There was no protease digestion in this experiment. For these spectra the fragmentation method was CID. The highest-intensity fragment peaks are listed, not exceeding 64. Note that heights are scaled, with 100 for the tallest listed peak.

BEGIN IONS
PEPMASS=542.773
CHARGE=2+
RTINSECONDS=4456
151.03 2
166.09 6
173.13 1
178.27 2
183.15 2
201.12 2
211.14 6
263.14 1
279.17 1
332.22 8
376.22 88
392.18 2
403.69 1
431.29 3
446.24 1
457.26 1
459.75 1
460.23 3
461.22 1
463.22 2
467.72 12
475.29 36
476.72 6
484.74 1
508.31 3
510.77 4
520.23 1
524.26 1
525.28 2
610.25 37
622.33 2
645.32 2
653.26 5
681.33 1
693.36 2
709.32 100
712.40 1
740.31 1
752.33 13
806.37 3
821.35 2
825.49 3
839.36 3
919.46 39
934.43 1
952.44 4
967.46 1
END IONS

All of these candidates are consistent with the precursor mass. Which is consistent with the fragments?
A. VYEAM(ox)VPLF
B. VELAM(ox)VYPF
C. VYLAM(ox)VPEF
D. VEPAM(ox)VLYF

VYEAM(ox)VPLF (A). Matched b and y fragment ions: 13 for A, 4 for B, 7 for C and 2 for D.

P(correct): 99%
Fragment matches: 166.09 = y1, 183.15 = int. PL-CO, 211.14 = int. PL, 263.14 = b2, 279.17 = y2, 376.22 = y3, 392.18 = b3, 463.22 = b4, 475.29 = y4, 510.77 = parent-CH4SO++, 610.25 = b5, 622.33 = y5, 645.32 = b6-CH4SO, 681.33 = a6, 693.36 = y6, 709.32 = b6, 806.37 = b7, 919.46 = b8, 967.46 = y8-H2O
Probably mixed in: NYM(ox)EVVSLL [z=2] - 332.22 = y3, 431.29 = y4, 653.26 = b5, 752.33 = b6, 839.36 = b7, 952.44 = b8